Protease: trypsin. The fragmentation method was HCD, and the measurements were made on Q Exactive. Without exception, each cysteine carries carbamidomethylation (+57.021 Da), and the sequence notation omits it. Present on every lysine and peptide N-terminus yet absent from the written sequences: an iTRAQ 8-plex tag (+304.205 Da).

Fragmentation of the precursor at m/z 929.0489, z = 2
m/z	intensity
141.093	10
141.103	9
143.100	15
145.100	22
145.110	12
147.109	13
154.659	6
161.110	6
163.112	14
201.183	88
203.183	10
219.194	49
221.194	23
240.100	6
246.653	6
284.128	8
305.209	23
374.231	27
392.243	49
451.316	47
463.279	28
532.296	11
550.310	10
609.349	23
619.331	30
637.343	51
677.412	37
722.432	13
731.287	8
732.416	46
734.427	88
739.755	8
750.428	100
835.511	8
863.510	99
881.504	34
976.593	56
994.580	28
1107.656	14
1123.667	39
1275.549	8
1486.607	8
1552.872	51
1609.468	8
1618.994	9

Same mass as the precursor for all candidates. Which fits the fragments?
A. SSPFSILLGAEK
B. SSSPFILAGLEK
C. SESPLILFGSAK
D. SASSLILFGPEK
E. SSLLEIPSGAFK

The answer is D, SASSLILFGPEK. Series b and y, matched ions: 2 for A, 3 for B, 2 for C, 14 for D and 2 for E.

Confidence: very high, 99%
Marked peaks: cleaved tag 305.209, b1 392.243, y1 451.316, b2 463.279, b3-H2O 532.296, b3 550.310, a4 609.349, b4-H2O 619.331, b4 637.343, y3 677.412, a5 722.432, b5-H2O 732.416, y4 734.427, b5 750.428, a6 835.511, b6 863.510, y5 881.504, b7 976.593, y6 994.580, y7 1107.656, b8 1123.667